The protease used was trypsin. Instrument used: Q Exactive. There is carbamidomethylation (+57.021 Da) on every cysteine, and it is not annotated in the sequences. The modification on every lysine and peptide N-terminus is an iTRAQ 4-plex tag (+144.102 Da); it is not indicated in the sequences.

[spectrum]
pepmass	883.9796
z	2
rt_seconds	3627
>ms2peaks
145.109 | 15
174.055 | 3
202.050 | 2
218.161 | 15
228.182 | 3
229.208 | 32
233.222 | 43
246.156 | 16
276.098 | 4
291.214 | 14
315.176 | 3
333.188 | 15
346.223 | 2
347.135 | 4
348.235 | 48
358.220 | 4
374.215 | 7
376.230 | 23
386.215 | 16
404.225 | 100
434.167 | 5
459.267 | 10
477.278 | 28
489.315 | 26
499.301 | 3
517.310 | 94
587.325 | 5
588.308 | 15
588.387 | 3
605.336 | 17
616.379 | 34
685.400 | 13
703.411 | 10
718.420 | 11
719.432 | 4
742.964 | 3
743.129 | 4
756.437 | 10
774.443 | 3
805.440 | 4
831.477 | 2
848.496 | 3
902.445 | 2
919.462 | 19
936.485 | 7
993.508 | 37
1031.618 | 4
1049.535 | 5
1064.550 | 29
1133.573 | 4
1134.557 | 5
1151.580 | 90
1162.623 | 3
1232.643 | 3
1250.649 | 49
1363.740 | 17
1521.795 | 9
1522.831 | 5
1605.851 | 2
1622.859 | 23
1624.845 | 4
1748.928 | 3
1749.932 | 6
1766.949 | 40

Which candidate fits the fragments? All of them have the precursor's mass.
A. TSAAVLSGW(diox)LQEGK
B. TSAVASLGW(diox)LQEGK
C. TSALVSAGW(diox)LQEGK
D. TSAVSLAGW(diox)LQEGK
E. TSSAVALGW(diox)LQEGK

The peptide is TSALVSAGW(diox)LQEGK (C). The b and y ions that match come to 16 for A, 16 for B, 22 for C, 18 for D and 14 for E.

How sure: 90%
Peaks accounted for: 145.109 = whole tag | 218.161 = a1 | 246.156 = b1 | 276.098 = internal GW(diox) | 291.214 = y1 | 315.176 = b2-H2O | 333.188 = b2 | 347.135 = internal AGW(diox) | 348.235 = y2 | 376.230 = a3 | 386.215 = b3-H2O | 404.225 = b3 | 434.167 = internal SAGW(diox) | 459.267 = y3-H2O | 477.278 = y3 | 489.315 = a4 | 499.301 = b4-H2O | 517.310 = b4 | 587.325 = y4-H2O | 588.308 = y4-NH3 | 588.387 = a5 | 605.336 = y4 | 616.379 = b5 | 685.400 = b6-H2O | 703.411 = b6 | 718.420 = y5 | 756.437 = b7-H2O | 774.443 = b7 | 831.477 = b8 | 919.462 = y6-NH3 | 936.485 = y6 | 993.508 = y7 | 1049.535 = b9 | 1064.550 = y8 | 1133.573 = y9-H2O | 1134.557 = y9-NH3 | 1151.580 = y9 | 1162.623 = b10 | 1232.643 = y10-H2O | 1250.649 = y10 | 1363.740 = y11 | 1521.795 = y13 | 1766.949 = parent